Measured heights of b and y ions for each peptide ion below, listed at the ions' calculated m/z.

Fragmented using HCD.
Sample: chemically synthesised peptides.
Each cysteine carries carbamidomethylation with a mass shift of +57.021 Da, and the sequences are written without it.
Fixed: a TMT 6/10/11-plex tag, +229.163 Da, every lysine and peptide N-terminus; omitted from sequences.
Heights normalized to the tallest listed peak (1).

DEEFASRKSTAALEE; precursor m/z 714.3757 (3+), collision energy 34
```
148.060[0.55] = y1+
277.103[0.23] = y2+
345.197[1.00] = b1+
390.187[0.06] = y3+
461.224[0.02] = y4+
474.240[0.45] = b2+
532.764[0.14] = b7++
603.282[0.66] = b3+
617.354[0.06] = y9++
660.870[0.05] = y10++
696.388[0.11] = y11++
750.351[0.26] = b4+
754.909[0.03] = b9++
769.922[0.28] = y12++
805.433[0.08] = b10++
821.388[0.15] = b5+
834.444[0.12] = y13++
840.951[0.28] = b11++
876.470[0.35] = b12++
898.965[0.26] = y14++
908.420[0.05] = b6+
933.012[0.12] = b13++
997.533[0.05] = b14++
1064.521[0.03] = b7+
1077.599[0.03] = y8+
```

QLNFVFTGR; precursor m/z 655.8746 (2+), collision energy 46
```
175.119[0.48] = y1+
232.140[0.14] = y2+
333.188[0.12] = y3+
358.229[0.69] = b1+
471.313[0.33] = b2+
480.257[0.14] = y4+
579.325[0.08] = y5+
585.356[1.00] = b3+
726.393[0.08] = y6+
732.424[0.48] = b4+
831.493[0.10] = b5+
840.436[0.08] = y7+
953.520[0.08] = y8+
978.561[0.02] = b6+
```

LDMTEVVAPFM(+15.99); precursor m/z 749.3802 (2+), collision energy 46
```
166.053[0.61] = y1+
313.122[0.61] = y2+
343.254[0.26] = b1+
410.174[0.25] = y3+
458.281[0.69] = b2+
589.322[0.25] = b3+
690.369[0.34] = b4+
819.412[1.00] = b5+
918.480[0.26] = b6+
1017.549[0.03] = b7+
```

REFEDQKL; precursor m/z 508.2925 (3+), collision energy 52
```
132.102[0.21] = y1+
193.639[0.70] = b1++
258.161[0.44] = b2++
331.695[0.12] = b3++
386.271[0.43] = b1+
396.216[0.37] = b4++
453.730[1.00] = b5++
489.360[0.42] = y2+
515.314[0.13] = b2+
517.759[0.07] = b6++
662.382[0.06] = b3+
791.425[0.18] = b4+
906.452[0.35] = b5+
```

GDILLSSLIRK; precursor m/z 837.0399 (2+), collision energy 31
```
287.192[0.07] = b1+
376.276[0.53] = y1+
402.219[0.83] = b2+
515.303[0.31] = b3+
523.350[0.04] = y7++
532.377[0.08] = y2+
579.892[0.06] = y8++
628.387[0.38] = b4+
636.434[1.00] = y9++
645.461[0.06] = y3+
649.406[0.28] = b10++
693.948[0.04] = y10++
741.471[0.30] = b5+
845.577[0.13] = y5+
915.535[0.08] = b7+
932.609[0.38] = y6+
1028.619[0.08] = b8+
1045.693[0.36] = y7+
1158.777[0.34] = y8+
1271.861[0.54] = y9+
1297.804[0.27] = b10+
1386.888[0.08] = y10+
```

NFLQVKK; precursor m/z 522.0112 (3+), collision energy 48
```
344.213[1.00] = b1+
367.270[0.05] = y2++
376.276[0.68] = y1+
416.805[0.08] = y3++
480.834[0.08] = y4++
491.282[0.79] = b2+
537.376[0.10] = y5++
594.879[0.04] = b6++
604.366[0.47] = b3+
610.910[0.06] = y6++
732.424[0.50] = b4+
733.534[0.08] = y2+
831.493[0.13] = b5+
960.661[0.04] = y4+
```

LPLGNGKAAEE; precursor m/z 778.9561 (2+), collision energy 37
```
343.254[1.00] = b1+
440.307[0.07] = b2+
553.391[0.08] = b3+
569.871[0.10] = b7++
605.390[0.10] = b8++
607.833[0.13] = y10++
610.413[0.04] = b4+
640.908[0.09] = b9++
705.429[0.12] = b10++
724.456[0.05] = b5+
776.435[0.06] = y5+
781.477[0.03] = b6+
833.457[0.15] = y6+
947.500[0.08] = y7+
1004.521[0.30] = y8+
1117.605[0.11] = y9+
1214.658[0.93] = y10+
```

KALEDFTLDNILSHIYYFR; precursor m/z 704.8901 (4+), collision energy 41
```
175.119[0.16] = y1+
294.218[0.03] = b1++
322.187[0.03] = y2+
329.736[0.06] = b2++
386.278[0.07] = b3++
449.732[0.03] = y6++
450.800[0.11] = b4++
485.251[0.06] = y3+
508.313[1.00] = b5++
581.847[0.33] = b6++
587.428[0.05] = b1+
632.371[0.41] = b7++
648.314[0.25] = y4+
658.465[0.02] = b2+
688.913[0.06] = b8++
746.427[0.58] = b9++
761.398[0.21] = y5+
771.549[0.02] = b3+
803.448[0.18] = b10++
859.990[0.02] = b11++
898.457[0.10] = y6+
985.489[0.22] = y7+
1015.619[0.09] = b5+
1098.573[0.12] = y8+
1162.687[0.03] = b6+
1263.735[0.02] = b7+
1325.700[0.01] = y10+
1491.846[0.01] = b9+
```

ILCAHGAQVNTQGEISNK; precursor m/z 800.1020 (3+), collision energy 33
```
343.254[0.08] = b1+
376.276[0.24] = y1+
412.736[0.23] = b5++
441.247[0.39] = b6++
456.338[0.05] = b2+
476.765[0.58] = b7++
490.319[0.19] = y2+
540.795[1.00] = b8++
577.351[0.63] = y3+
590.329[0.38] = b9++
616.369[0.11] = b3+
647.350[0.34] = b10++
687.406[0.22] = b4+
690.435[0.29] = y4+
697.874[0.18] = b11++
761.904[0.13] = b12++
790.414[0.12] = b13++
819.477[0.14] = y5+
824.465[0.17] = b5+
854.936[0.16] = b14++
876.499[0.50] = y6+
881.486[0.08] = b6+
911.478[0.03] = b15++
952.524[0.07] = b7+
1004.557[0.14] = y7+
1080.582[0.10] = b8+
1105.605[0.15] = y8+
1179.651[0.03] = b9+
1219.648[0.15] = y9+
1293.693[0.04] = b10+
1318.716[0.05] = y10+
```

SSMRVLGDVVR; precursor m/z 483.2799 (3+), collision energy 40
```
175.119[0.37] = y1+
274.187[0.02] = y2+
317.202[0.03] = b1+
346.192[0.13] = b4++
373.256[0.28] = y3+
404.234[0.11] = b2+
452.268[0.02] = b6++
480.779[0.03] = b7++
488.283[0.04] = y4+
522.803[0.02] = y9++
535.275[0.08] = b3+
538.292[1.00] = b8++
545.304[0.22] = y5+
566.319[0.03] = y10++
587.826[0.16] = b9++
637.360[0.08] = b10++
658.388[0.16] = y6+
757.457[0.07] = y7+
1075.577[0.02] = b8+
```

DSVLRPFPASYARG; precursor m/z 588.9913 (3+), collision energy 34
```
345.197[0.40] = b1+
400.745[1.00] = b5++
531.298[0.60] = b3+
644.382[0.20] = b4+
650.367[0.40] = b10++
710.888[0.60] = y13++
721.363[0.80] = y7+
731.898[0.40] = b11++
767.417[0.20] = b12++
965.484[0.60] = y9+
```